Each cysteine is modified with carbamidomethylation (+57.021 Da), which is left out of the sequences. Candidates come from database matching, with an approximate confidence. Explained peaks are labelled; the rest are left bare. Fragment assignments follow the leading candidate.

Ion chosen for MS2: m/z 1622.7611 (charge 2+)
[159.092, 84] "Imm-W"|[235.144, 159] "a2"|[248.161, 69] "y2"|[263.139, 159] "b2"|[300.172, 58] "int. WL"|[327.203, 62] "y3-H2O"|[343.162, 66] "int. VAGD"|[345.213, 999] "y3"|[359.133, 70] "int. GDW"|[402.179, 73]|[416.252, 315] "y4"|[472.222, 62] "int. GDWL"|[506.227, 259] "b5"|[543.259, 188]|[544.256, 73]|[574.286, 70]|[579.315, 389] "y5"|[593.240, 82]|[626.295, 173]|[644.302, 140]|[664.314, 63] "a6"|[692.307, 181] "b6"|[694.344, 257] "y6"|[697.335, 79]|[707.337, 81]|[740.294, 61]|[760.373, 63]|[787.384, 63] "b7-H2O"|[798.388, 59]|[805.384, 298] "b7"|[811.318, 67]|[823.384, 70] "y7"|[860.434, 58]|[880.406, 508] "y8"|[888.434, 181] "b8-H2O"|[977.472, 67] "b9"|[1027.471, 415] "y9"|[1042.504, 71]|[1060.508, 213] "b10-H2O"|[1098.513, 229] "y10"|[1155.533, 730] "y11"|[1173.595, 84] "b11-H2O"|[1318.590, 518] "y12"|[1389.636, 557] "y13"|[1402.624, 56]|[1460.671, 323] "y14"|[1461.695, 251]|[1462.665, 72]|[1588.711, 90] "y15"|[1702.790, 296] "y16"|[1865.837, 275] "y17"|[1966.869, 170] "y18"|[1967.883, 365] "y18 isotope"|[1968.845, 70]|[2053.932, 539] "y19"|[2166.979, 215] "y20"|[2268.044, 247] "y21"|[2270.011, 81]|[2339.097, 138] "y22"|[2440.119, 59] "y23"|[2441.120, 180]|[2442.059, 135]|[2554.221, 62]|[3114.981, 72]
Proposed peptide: YVAGDWLTATLSTYNQAAYGAFGEDYAPTK, 99%
Monoisotopic mass: 3243.5037 Da; Precursor mass error: +1.2 ppm; Explained intensity: 81%; Bond coverage: 25 of 29; From protein: Porin (Bd0425, Q6MQN6); Protein positions: 159-188; Protein's organism: Bdellovibrio bacteriovorus

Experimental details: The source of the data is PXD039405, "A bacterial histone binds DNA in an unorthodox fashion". Recorded for this sample: organism: Bdellovibrio bacteriovorus; material: cells; extract: whole cell extract; method: Q Exactive, HCD, 120 min gradient. Digestion of the proteins employed trypsin. Spectra were acquired by HCD fragmentation.